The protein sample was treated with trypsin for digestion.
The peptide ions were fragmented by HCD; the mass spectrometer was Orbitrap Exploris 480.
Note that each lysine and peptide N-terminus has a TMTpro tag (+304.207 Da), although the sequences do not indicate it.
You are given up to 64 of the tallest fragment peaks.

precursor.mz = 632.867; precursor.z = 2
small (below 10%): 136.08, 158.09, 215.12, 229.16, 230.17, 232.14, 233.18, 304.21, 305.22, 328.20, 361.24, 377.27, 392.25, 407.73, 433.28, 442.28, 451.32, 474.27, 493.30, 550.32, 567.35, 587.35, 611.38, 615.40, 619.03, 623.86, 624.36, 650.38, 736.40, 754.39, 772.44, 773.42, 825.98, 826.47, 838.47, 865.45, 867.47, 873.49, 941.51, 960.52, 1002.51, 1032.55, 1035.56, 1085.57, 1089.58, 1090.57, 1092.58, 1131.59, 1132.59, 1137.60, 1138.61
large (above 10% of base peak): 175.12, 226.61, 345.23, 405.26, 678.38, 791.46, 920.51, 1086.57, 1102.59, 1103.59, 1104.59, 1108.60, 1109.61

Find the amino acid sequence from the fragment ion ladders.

The precursor ion at m/z 632.867 carries charge 2+, so its neutral mass is 1263.719 Da.

The y ions, taken from the C-terminus, build up from water plus a proton (19.018):
y1 175.12: +156.10 = R
y2 232.14: +57.02 = G
y3 345.23: +113.09 = L/I
y4 474.27: +129.04 = E
y5 587.35: +113.08 = L/I
y7 772.44: +185.09 = tentatively A + N, or G + Q, order unknown
y8 873.49: +101.05 = T
Step from the final y ion to the whole peptide (MH+): 391.24 = S with the terminal +304.21

b series, N-terminal end first, starting from the mass of a proton (1.007):
b1 392.25: +391.24 = S with the terminal +304.21
b2 493.30: +101.05 = T
b3 550.32: +57.02 = G
b4 678.38: +128.06 = Q
b5 791.46: +113.08 = L/I
b6 920.51: +129.05 = E
Taking water and the last b ion from MH+ leaves 326.21 = a stretch that the mass alone does not identify

Spectrum assigned to STGQLELGR (calc. 1263.711 Da). Note that the steps do not separate L from I.

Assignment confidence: almost certain
Annotated peaks:
- y1-NH3+, 158.09
- y1+, 175.12
- y2-NH3+, 215.12
- y2+, 232.14
- cleaved tag, 305.22
- y3-NH3+, 328.20
- y3+, 345.23
- b1+, 392.25
- y4+, 474.27
- b2+, 493.30
- b3+, 550.32
- y5+, 587.35
- precursor-H2O++, 623.86
- precursor-H2O++ isotope, 624.36
- a4+, 650.38
- b4+, 678.38
- y7+, 772.44
- b5+, 791.46
- y8+, 873.49
- b6+, 920.51